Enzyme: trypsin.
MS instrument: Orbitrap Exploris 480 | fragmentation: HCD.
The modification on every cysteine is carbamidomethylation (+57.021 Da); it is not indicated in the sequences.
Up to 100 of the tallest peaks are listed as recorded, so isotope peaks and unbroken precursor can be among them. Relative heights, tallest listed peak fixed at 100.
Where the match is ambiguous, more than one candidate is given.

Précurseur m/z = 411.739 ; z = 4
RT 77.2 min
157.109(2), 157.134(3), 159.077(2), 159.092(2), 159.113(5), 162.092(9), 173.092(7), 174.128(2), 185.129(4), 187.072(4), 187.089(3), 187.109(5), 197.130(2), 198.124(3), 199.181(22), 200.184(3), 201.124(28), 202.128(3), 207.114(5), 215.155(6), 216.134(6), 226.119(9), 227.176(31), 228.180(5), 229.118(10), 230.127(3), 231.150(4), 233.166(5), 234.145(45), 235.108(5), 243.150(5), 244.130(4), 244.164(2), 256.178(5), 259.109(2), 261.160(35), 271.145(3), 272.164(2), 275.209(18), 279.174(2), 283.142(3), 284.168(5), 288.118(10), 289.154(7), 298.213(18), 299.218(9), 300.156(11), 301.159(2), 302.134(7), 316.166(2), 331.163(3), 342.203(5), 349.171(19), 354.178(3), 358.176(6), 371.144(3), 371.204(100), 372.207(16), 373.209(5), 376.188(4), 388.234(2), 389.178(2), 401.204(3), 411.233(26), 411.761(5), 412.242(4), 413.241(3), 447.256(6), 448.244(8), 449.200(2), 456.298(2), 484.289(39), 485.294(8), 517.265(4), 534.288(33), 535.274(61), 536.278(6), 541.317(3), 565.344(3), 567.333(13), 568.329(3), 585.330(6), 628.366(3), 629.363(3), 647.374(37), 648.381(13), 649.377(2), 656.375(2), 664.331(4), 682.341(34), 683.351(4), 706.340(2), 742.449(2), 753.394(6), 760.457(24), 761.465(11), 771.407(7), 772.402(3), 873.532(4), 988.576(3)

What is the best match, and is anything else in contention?
RVDITADIILSGDKK [99%]

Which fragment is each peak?
187.11 [y(3)-NH3²⁺], 256.18 [b(2)], 275.21 [y(2)], 284.17 [b(5)-H2O²⁺], 288.12 [internal-TAD], 300.16 [internal-ADI], 301.16 [internal-ADI M+1], 342.20 [internal-DII], 354.18 [b(3)-NH3], 371.20 [b(3)], 372.21 [b(3) M+1], 373.21 [b(3) M+2], 401.20 [internal-DITA], 413.24 [internal-ADII], 447.26 [y(4)], 484.29 [b(4)], 485.29 [b(4) M+1], 517.27 [y(5)-NH3], 534.29 [y(5)], 567.33 [b(5)-H2O], 585.33 [b(5)], 628.37 [y(12)-H2O²⁺], 647.37 [y(6)], 648.38 [y(6) M+1], 656.38 [b(6)], 742.45 [y(7)-H2O], 753.39 [b(7)-H2O], 760.46 [y(7)], 761.47 [y(7) M+1], 771.41 [b(7)], 873.53 [y(8)], 988.58 [y(9)]